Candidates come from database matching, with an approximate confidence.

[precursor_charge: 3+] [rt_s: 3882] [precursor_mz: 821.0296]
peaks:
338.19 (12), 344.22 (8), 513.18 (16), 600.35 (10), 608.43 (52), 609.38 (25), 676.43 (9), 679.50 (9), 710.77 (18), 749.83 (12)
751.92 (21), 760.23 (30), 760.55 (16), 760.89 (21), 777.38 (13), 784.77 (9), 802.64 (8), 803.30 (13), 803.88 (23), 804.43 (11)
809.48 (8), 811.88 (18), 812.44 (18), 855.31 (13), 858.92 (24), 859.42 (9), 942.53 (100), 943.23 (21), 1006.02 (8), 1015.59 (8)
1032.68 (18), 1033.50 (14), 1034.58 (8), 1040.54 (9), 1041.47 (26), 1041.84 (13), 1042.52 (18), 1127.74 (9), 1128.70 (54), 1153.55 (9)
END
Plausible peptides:
* SQRPYLASEC(cam)NNVSDC(cam)EIYR: good
Modifications: carbamidomethylation on C10 and carbamidomethylation on C16; Monoisotopic mass: 2460.0798 Da; Matched intensity: 41%; From protein: Pre-mRNA-splicing factor ISY1 homolog (AB1Y20_022986, A0AB34JFD9); Position in protein: 28-47; Protein's organism: Prymnesium parvum
Fragment ions:
942.53	y7
760.23	b13 2+
1041.47	y8
858.92	y14 2+
803.88	b14 2+
1032.68	b9
710.77	b12 2+
1033.50	b9 13C
855.31	y6
338.19	y2
1006.02	b17 2+
1015.59	b9-NH3
344.22	a3

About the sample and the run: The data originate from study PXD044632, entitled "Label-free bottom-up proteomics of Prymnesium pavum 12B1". This sample is of Prymnesium parvum origin. The sample: strain: 12B1; material: lyophilized cell pellet; extract: tryptic peptides (urea/SDS lysate). enzyme=trypsin. Which instrument and fragmentation? Orbitrap Fusion and CID. MS2 resolution: low (0.5 m/z tolerance).